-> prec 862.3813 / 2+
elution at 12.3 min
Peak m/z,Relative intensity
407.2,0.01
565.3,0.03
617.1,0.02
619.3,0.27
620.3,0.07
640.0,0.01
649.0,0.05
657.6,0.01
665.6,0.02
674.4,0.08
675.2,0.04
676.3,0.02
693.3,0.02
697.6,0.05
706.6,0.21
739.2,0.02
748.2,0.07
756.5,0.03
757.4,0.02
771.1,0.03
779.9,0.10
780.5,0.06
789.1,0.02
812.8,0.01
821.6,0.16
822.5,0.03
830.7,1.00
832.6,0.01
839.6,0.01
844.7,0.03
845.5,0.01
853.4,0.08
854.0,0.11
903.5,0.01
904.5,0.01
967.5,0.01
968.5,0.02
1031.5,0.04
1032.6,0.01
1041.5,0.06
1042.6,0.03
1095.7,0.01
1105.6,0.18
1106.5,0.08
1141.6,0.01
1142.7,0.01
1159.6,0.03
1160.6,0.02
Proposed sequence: SRYPDHM[Oxidation]KQHDFF
Probability correct: 99%
Mass error: -5.3 ppm
Matched intensity: 43%
Bonds covered: 7 of 12
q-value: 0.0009
Neutral mass: 1722.748 Da
Residues whose order the peaks leave open: S1-D5, H10-D11
Fragment assignments:
* 565.3 = y4
* 693.3 = y5
* 821.6 = y6
* 968.5 = y7
* 1105.6 = y8
* 619.3 = b5
* 756.5 = b6
* 903.5 = b7
* 1031.5 = b8
* 1159.6 = b9
* 706.6 = b11++
* 779.9 = b12++
* 853.4 = prec-H2O++
* 620.3 = b5 13C
* 757.4 = b6 13C
* 822.5 = y6 13C
* 1032.6 = b8 13C
* 1106.5 = y8 13C
* 1160.6 = b9 13C

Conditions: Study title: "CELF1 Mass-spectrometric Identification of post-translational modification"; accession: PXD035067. The sample analysed here came from Homo sapiens. Sample conditions: strain: MCF-10A; material: cells, GFP-CELF1 immunoprecipitate gel band; genotype: overexpression of GFP-tagged wild-type CELF1; extract: chymotrypsin digest. Enzymatic digestion was performed using chymotrypsin. MS2 spectra: CID, acquired on Orbitrap Fusion Lumos. The fragment scans are low resolution (about ±0.5 m/z).